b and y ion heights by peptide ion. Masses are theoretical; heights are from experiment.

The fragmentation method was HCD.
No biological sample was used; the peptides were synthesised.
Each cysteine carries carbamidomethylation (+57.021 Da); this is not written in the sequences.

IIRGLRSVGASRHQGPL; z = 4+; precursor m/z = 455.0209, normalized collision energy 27
132.102	67	y1+
229.155	228	y2+
286.176	42	y3+
355.245	7	b6++
422.930	33	b12+++
433.236	11	y8++
461.746	8	y9++
468.616	206	b13+++
511.302	172	b14+++
530.310	999	b15+++
530.969	295	y15+++
551.294	9	y5+
568.664	83	y16+++
633.891	37	b12++

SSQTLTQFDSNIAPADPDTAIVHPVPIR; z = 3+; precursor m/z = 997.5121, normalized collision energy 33
175.119	210	y1+
303.130	113	b3+
385.256	264	y3+
404.178	280	b4+
517.262	99	b5+
581.377	704	y5+
618.309	135	b6+
657.880	569	y12++
715.394	137	y13++
718.436	604	y6+
799.438	632	y15++
817.504	277	y7+
834.957	193	y16++
930.588	114	y8+
1102.673	149	y10+
1314.753	999	y12+
1597.870	613	y15+
1668.907	218	y16+

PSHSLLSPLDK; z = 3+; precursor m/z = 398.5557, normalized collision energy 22
147.113	64	y1+
205.095	102	b4++
236.642	453	y4++
261.637	380	b5++
262.140	193	y2+
280.158	283	y5++
318.179	389	b6++
336.700	100	y6++
361.695	325	b7++
375.224	94	y3+
409.183	242	b4+
410.222	51	b8++
472.277	999	y4+
522.267	515	b5+
524.277	62	b10++
548.803	144	y10++
559.309	888	y5+
635.351	219	b6+
672.393	517	y6+
722.383	125	b7+

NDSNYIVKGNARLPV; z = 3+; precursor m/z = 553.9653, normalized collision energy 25
118.086	38	y1+
215.139	131	y2+
230.077	302	b2+
317.109	35	b3+
328.223	18	y3+
427.764	180	y8++
477.298	287	y9++
484.324	15	y4+
533.840	343	y10++
555.361	27	y5+
594.215	25	b5+
615.372	275	y11++
669.404	21	y6+
672.393	326	y12++
715.909	999	y13++
726.426	125	y7+
773.423	423	y14++
854.521	48	y8+
953.589	35	y9+

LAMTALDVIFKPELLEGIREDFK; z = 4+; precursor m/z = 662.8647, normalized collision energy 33
147.113	145	y1+
185.128	797	b2+
294.181	999	y2+
316.169	53	b3+
417.217	94	b4+
432.732	64	y7++
612.008	51	y15+++
645.031	80	y16+++
683.374	149	y17+++
694.352	62	y5+
721.068	290	y18+++
723.385	579	y12++
744.747	306	y19+++
778.430	548	y20+++
787.433	281	y13++
822.110	328	y21+++
845.789	109	y22+++
860.967	585	y14++
864.457	144	y7+
917.509	574	y15++
967.043	377	y16++
993.500	120	y8+
1024.557	616	y17++
1081.099	321	y18++
1106.584	61	y9+
1116.617	247	y19++
1167.141	130	y20++
1445.763	401	y12+

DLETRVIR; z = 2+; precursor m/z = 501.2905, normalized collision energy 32
175.119	298	y1+
229.118	128	b2+
272.190	12	y4++
288.203	37	y2+
308.158	5	b5++
322.714	485	y5++
357.693	2	b6++
358.161	27	b3+
387.235	24	y6++
387.271	45	y3+
443.777	999	y7++
459.209	6	b4+
543.373	3	y4+
615.310	43	b5+
644.420	9	y5+
714.378	54	b6+
773.463	12	y6+
827.462	87	b7+